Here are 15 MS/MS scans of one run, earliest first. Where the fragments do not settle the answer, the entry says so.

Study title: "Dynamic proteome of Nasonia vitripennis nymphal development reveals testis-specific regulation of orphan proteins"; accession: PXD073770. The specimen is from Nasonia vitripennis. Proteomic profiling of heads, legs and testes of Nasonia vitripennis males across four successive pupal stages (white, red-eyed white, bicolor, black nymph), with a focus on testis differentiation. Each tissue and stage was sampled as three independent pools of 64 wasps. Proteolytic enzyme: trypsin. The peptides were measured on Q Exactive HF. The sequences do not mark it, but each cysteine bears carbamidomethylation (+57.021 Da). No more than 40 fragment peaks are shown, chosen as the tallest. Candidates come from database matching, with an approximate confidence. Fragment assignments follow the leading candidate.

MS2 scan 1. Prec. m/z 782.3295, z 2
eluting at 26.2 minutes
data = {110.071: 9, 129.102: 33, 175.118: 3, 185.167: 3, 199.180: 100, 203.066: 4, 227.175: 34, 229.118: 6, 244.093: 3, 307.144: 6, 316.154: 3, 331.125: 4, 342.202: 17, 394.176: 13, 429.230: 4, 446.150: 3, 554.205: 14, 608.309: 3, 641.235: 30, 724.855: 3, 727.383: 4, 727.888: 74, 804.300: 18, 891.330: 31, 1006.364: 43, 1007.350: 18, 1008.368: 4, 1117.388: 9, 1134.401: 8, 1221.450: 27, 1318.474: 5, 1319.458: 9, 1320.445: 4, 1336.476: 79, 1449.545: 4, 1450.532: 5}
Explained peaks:
129.102  y1-H2O
199.180  a2
203.066  internal-DS
227.175  b2
229.118  internal-ID
244.093  internal-QD
307.144  y2
331.125  internal-DSQ
342.202  b3
394.176  y3
429.230  b4
446.150  internal-DSQD
554.205  y4
641.235  y5
804.300  y6
891.330  y7
1006.364  y8
1117.388  y9-NH3
1134.401  y9
1221.450  y10
1318.474  y11-H2O
1319.458  y11-NH3
1336.476  y11
1449.545  y12
Peptide: IIDSQDSYSCSCK isolated at M+1 (very high)
Cleavages seen: 11 of 12 | Observed mass: 1562.644 Da (M+1 peak)

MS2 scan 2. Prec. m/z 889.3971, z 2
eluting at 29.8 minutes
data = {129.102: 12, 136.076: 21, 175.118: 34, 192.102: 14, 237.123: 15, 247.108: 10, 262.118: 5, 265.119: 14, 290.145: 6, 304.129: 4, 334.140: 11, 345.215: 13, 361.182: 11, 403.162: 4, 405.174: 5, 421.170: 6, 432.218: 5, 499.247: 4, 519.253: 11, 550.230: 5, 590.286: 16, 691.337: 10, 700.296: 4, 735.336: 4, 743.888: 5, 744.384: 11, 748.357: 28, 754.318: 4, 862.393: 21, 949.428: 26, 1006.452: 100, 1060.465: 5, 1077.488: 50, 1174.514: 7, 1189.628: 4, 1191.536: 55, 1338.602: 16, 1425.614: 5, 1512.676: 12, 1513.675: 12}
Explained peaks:
136.076  Imm-Y
175.118  y1
237.123  a2
247.108  b2-H2O
262.118  internal-FN
265.119  b2
290.145  y2
334.140  b3-H2O
361.182  y3
421.170  b4-H2O
432.218  y4
519.253  y5
590.286  y6
691.337  y7
700.296  b6
748.357  y8
862.393  y9
949.428  y10
1006.452  y11
1060.465  y12-NH3
1077.488  y12
1174.514  y13-NH3
1191.536  y13
1338.602  y14
1425.614  y15
1512.676  y16
1513.675  y16 iso1
Peptide: YTSSFNAGSNGTASAADR isolated at M+1 (very high)
Cleavages seen: 16 of 17 | Observed mass: 1776.780 Da (M+1 peak)

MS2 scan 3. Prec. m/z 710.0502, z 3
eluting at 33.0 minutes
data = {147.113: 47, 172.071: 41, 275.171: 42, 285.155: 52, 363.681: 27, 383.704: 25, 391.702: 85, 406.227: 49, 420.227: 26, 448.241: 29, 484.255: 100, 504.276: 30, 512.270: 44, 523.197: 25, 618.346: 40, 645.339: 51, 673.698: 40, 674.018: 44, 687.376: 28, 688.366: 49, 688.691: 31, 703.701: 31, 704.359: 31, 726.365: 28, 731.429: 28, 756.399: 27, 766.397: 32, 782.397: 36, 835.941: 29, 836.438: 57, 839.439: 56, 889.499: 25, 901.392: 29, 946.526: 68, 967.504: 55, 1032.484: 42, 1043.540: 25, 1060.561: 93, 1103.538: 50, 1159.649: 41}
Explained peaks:
147.113  y1
172.071  internal-NG
363.681  b6^2
420.227  b7^2
484.255  b8^2
618.346  y5
703.701  precursor-NH3^3
726.365  b6
731.429  y6
756.399  y14-H2O^2
839.439  b7
889.499  y8
946.526  y9
967.504  b8
1043.540  y10-NH3
1060.561  y10
Peptide: KAHIM[+15.9949]EIQVNGGTIEDKVK isolated at M+2 (very high)
Cleavages seen: 9 of 18 | Observed mass: 2127.129 Da (M+2 peak)

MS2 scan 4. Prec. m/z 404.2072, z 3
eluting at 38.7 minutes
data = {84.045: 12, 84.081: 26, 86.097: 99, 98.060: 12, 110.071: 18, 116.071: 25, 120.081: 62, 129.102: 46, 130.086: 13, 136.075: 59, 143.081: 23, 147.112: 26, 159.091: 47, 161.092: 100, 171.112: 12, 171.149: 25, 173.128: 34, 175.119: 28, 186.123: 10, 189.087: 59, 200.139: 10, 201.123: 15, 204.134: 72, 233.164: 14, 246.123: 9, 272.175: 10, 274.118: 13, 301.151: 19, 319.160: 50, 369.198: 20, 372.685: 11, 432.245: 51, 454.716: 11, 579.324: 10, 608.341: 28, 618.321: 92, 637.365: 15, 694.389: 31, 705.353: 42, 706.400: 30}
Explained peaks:
84.045  Imm-E-H2O
84.081  Imm-K-NH3
86.097  Imm-L/I
110.071  Imm-H
120.081  Imm-F
129.102  y1-H2O
130.086  y1-NH3
147.112  y1
161.092  a2
189.087  b2
454.716  y7^2
Peptide: TSIFSNHEFK isolated at M+1 (very low) or SGEVTKFDEAK (very low)
The evidence is split between these peptides.
Observed mass: 1209.600 Da (M+1 peak)

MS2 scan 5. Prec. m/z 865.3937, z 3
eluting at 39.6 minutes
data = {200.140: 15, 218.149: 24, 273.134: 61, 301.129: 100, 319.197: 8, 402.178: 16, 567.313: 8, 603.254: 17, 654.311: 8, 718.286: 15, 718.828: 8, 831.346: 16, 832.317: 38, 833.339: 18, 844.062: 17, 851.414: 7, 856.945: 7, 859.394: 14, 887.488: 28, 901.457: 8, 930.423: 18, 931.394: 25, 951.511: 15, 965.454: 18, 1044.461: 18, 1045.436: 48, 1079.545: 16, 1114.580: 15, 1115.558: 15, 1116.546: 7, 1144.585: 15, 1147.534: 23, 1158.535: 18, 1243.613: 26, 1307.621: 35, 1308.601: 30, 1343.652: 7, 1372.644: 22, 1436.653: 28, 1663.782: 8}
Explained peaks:
200.140  y2-H2O
218.149  y2
273.134  a2
301.129  b2
319.197  y3
402.178  b3
567.313  y5
603.254  b5
654.311  y12^2
718.286  b6
718.828  y13^2
832.317  b7
844.062  precursor-CH4SO^3
851.414  y7
859.394  precursor-H2O^3
901.457  y8-CH4SO
930.423  y17-NH3^2
931.394  b8
965.454  y8
1044.461  y19-H2O^2
1045.436  b9
1147.534  y21^2
1158.535  b10
1243.613  y12-CH4SO
1307.621  y12
1436.653  y13
1663.782  y15
Peptide: HYTSNN[+0.9840]NVNIEGGDINHM[+15.9949]TFTAK (moderate) or HYTSNNN[+0.9840]VNIEGGDINHM[+15.9949]TFTAK (very low) or HYTSN[+0.9840]NNVNIEGGDINHM[+15.9949]TFTAK (very low)
The peaks do not settle the modification site.
Observed mass: 2593.159 Da

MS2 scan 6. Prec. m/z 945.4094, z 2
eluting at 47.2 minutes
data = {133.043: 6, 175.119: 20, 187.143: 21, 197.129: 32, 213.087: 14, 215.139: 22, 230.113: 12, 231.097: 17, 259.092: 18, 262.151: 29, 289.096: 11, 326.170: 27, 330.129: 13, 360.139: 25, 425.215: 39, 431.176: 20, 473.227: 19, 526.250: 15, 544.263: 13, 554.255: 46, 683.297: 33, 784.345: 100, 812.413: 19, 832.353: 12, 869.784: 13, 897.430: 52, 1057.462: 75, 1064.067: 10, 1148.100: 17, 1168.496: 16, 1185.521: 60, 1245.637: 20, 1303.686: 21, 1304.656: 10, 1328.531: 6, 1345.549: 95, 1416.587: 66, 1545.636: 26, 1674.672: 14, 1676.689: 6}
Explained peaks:
133.043  Imm-C(cam)
175.119  y1
187.143  a2
197.129  b2-H2O
213.087  internal-TE-H2O
215.139  b2
231.097  internal-TE
259.092  internal-EE
262.151  y2
289.096  internal-CQ
326.170  b3-H2O
330.129  internal-EEA
360.139  internal-TEE
425.215  y3
431.176  internal-TEEA
473.227  b4
526.250  b5-H2O
544.263  b5
554.255  y4
683.297  y5
784.345  y6
832.353  b7
897.430  y7
1057.462  y8
1168.496  y9-NH3
1185.521  y9
1328.531  y10-NH3
1345.549  y10
1416.587  y11
1545.636  y12
1674.672  y13
Peptide: LTEEACQCITEEYSR isolated at M+1 (very high)
Cleavages seen: 13 of 14 | Observed mass: 1888.804 Da (M+1 peak)

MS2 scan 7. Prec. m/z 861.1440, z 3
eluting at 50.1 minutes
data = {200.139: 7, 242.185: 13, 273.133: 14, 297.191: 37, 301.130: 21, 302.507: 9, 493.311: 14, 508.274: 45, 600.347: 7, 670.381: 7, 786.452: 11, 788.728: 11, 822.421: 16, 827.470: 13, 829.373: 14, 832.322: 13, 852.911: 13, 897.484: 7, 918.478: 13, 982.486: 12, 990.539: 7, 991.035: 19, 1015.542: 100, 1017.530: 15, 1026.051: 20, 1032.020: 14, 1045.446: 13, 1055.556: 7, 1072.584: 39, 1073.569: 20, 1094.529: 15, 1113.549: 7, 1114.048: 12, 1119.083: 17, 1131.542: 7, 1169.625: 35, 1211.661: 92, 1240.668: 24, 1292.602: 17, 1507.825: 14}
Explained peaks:
200.139  internal-AK
242.185  b2
297.191  internal-PAK
493.311  internal-PAKPV
508.274  y10^2
600.347  b5
670.381  y13^2
786.452  b7
897.484  y18^2
918.478  y9
990.539  y20^2
991.035  y20^2 iso1
1015.542  y10
1017.530  y21-NH3^2
1026.051  y21^2
1055.556  b10-NH3
1072.584  b10
1119.083  y22^2
1169.625  b11
1211.661  y12
1240.668  b12
1507.825  y15
Peptide: KITWASVASQPAKPVPPLSSTQGTK isolated at M+2 (high)
Cleavages seen: 11 of 24 | Observed mass: 2580.410 Da (M+2 peak)

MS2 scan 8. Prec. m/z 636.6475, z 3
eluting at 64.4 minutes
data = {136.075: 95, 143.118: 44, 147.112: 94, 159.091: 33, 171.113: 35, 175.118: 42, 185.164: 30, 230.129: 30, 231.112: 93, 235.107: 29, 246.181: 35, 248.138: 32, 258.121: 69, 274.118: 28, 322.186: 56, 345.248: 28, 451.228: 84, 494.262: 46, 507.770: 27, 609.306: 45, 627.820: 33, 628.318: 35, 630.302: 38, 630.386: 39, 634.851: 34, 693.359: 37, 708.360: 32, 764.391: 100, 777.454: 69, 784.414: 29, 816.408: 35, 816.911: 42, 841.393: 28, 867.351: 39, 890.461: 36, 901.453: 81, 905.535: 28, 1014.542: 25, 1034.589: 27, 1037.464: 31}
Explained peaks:
136.075  Imm-Y
147.112  y1
246.181  y2
248.138  a2
258.121  b2-H2O
345.248  y3
630.302  precursor-H2O^3
630.386  y6
634.851  y11^2
708.360  y12^2
777.454  y7
816.408  y14^2
816.911  y14^2 iso1
905.535  y8
1034.589  y9
Peptide: QFSEM[+15.9949]YAEKFGIDVVK isolated at M+1 (very high)
Cleavages seen: 10 of 15 | Observed mass: 1906.921 Da (M+1 peak)

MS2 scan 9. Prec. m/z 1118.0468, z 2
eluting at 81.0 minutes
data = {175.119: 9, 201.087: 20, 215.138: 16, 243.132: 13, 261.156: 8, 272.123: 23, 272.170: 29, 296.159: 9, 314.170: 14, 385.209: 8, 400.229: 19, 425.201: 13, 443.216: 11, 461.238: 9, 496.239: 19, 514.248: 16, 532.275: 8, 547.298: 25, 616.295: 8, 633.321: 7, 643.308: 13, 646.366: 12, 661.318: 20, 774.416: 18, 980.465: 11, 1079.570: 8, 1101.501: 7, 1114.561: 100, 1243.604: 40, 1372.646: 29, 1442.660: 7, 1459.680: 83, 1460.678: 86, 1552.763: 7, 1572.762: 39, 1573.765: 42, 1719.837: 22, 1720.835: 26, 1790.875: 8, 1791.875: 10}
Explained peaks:
175.119  y1
201.087  internal-AE
215.138  a2
243.132  b2
272.123  internal-AEA
272.170  y2
296.159  b3-H2O
314.170  b3
385.209  internal-LAEA
400.229  y4
425.201  b4-H2O
443.216  b4
461.238  internal-EAFL
496.239  b5-H2O
514.248  b5
547.298  y5
633.321  a6
643.308  b6-H2O
646.366  y6
661.318  b6
1101.501  b10-H2O
1114.561  y10
1243.604  y11
1372.646  y12
1572.762  y14
1573.765  y14 iso1
1719.837  y15
1720.835  y15 iso1
1790.875  y16
1791.875  y16 iso1
Peptide: ELAEAFLSEEPNEQVFGAPR isolated at M+2 (very high)
Cleavages seen: 13 of 19 | Observed mass: 2234.079 Da (M+2 peak)

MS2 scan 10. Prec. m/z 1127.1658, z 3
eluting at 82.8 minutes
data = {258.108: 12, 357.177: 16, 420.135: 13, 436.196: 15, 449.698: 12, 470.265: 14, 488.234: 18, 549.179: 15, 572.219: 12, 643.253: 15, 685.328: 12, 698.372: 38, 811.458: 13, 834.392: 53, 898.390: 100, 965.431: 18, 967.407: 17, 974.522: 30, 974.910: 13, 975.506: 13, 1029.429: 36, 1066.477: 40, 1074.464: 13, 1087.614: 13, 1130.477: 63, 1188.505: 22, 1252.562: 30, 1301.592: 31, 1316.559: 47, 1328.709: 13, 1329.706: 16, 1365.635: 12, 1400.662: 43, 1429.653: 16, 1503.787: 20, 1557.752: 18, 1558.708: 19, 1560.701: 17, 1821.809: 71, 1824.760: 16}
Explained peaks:
258.108  internal-QE
420.135  internal-CMQ
436.196  y3
449.698  y7^2
549.179  internal-CMQE
685.328  b6
834.392  y7-CH4SO
898.390  y7
965.431  y8-CH4SO
974.910  b17^2
1029.429  y8
1066.477  y9-CH4SO
1074.464  b10
1130.477  y9
1188.505  b11
1252.562  y10-CH4SO
1301.592  b12
1316.559  y10
1365.635  y11-CH4SO
1400.662  b13
1429.653  y11
1560.701  b14
Peptide: YIEHAATCGANIVCMQELWTMPM[+15.9949]AFCTR isolated at M+2 (high)
Cleavages seen: 12 of 27 | Observed mass: 3378.476 Da (M+2 peak)

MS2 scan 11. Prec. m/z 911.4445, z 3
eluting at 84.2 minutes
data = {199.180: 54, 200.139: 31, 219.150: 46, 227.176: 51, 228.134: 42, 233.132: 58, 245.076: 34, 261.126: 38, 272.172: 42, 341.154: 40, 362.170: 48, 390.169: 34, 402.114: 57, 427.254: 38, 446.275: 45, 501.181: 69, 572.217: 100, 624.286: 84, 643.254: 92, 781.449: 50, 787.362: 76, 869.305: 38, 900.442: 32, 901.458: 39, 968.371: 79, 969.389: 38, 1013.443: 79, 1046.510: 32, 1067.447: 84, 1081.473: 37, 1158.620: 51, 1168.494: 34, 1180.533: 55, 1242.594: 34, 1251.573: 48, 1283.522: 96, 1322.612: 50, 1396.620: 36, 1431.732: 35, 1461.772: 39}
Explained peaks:
219.150  a2
341.154  y3
362.170  b3
624.286  y5
1013.443  y8
Peptide: VFDFLAFYKDLDKNPEYPWHGQ isolated at M+3 (low) or VFDFLAFYKDLDKN[+0.9840]PEYPWHGQ isolated at M+2 (very low)
The 1 Da shift has two readings: isotope or deamidation.
Observed mass: 2731.312 Da (M+3 peak)

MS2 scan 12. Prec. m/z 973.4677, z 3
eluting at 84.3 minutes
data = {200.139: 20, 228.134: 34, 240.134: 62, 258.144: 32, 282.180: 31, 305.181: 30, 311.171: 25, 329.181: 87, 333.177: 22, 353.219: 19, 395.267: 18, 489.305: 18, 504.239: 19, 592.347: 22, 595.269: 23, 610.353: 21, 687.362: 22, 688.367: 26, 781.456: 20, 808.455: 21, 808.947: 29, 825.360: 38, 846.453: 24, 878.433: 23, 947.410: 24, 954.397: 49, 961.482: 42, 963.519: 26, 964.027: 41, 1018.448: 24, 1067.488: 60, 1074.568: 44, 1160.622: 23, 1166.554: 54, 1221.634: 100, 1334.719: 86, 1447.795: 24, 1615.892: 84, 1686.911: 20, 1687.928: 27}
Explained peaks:
240.134  b3-H2O
258.144  b3
282.180  internal-IAP
333.177  y3
353.219  internal-IAPA
504.239  b5-H2O
595.269  y5
688.367  b7-H2O
825.360  y7
954.397  y8
1067.488  y9
1166.554  y10
Peptide: GTVTYIAPAGN[+0.9840]YTVEDVVLETEFDGEK (low) or GTVTYIAPAGNYTVEDVVLETEFDGEK isolated at M+1 (very low)
The 1 Da shift has two readings: isotope or deamidation.
Observed mass: 2917.381 Da

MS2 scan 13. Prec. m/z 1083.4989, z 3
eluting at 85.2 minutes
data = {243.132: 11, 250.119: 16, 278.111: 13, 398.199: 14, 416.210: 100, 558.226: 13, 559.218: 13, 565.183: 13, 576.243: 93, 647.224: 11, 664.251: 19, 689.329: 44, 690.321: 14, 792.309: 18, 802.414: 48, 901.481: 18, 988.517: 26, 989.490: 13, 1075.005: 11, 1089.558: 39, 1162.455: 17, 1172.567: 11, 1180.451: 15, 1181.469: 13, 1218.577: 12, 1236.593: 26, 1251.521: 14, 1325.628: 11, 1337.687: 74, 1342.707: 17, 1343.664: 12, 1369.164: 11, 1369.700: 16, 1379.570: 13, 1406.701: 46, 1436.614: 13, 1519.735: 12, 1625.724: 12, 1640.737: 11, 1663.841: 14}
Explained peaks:
250.119  a2
278.111  b2
398.199  y4-H2O
416.210  y4
558.226  y5-H2O
559.218  y5-NH3
565.183  b5
576.243  y5
647.224  b6-NH3
664.251  b6
689.329  y6
792.309  b7
802.414  y7
901.481  y8
988.517  y9
989.490  y19-H2O^2
1089.558  y10
1162.455  b11-H2O
1218.577  y11-H2O
1236.593  y11
1251.521  b12
1342.707  y13-CH4SO
1379.570  b13
1406.701  y13
1436.614  b14
1663.841  y16
Peptide: NYDGDVQSDSVAQGFGSLGLM[+15.9949]TSVLLCPDGK isolated at M+2 (high) or NYDGDVQSDSVAQ[+0.9840]GFGSLGLM[+15.9949]TSVLLCPDGK isolated at M+1 (very low)
The 1 Da shift has two readings: isotope or deamidation.
Cleavages seen: 17 of 30 | Observed mass: 3247.475 Da (M+2 peak)

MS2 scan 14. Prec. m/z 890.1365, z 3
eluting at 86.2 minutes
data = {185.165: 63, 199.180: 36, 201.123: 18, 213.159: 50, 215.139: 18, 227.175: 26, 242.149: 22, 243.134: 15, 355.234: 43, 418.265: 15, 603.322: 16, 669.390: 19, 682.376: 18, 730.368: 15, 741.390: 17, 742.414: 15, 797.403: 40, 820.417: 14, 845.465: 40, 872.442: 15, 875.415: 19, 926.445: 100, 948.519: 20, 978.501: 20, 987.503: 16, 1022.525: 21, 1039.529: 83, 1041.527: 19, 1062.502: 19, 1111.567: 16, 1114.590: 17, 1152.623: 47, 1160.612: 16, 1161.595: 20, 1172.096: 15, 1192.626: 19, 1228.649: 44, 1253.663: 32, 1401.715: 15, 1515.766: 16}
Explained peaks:
199.180  a2
201.123  y4-NH3^2
215.139  internal-TL
227.175  b2
242.149  internal-LQ
243.134  internal-IE
355.234  b3
418.265  y4
669.390  b7
682.376  y6
797.403  y7
926.445  y8
1039.529  y9
1253.663  y11
1515.766  b14
Peptide: ILQVGSAIQNQDFTLIEDYTTGLK isolated at M+1 (high)
Cleavages seen: 10 of 23 | Observed mass: 2667.388 Da (M+1 peak)

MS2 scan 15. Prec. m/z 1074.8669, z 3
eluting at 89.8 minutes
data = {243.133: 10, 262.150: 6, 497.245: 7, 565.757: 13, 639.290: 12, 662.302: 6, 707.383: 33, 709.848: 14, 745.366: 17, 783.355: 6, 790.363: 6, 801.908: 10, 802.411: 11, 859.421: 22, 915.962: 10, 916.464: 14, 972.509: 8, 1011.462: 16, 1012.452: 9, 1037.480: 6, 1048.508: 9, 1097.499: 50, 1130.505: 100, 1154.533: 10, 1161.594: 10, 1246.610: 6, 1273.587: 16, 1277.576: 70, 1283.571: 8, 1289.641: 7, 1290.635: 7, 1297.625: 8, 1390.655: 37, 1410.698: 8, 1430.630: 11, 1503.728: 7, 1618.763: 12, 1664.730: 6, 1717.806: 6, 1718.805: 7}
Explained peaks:
262.150  y2
497.245  b5
565.757  y10^2
639.290  y11^2
662.302  y6
707.383  b7
709.848  b13^2
745.366  b14^2
790.363  y7
801.908  b15^2
802.411  b15^2 iso1
859.421  b16^2
915.962  b17^2
916.464  b17^2 iso1
972.509  b18^2
1048.508  b10
1130.505  y10
1161.594  b11
1277.576  y11
1289.641  b12
1290.635  b12 iso1
1390.655  y12
1503.728  y13
1618.763  y14
Peptide: RPDGAPLPEDLQEALDIIFPNEQAAEESR isolated at M+2 (very high)
Cleavages seen: 15 of 28 | Observed mass: 3221.579 Da (M+2 peak)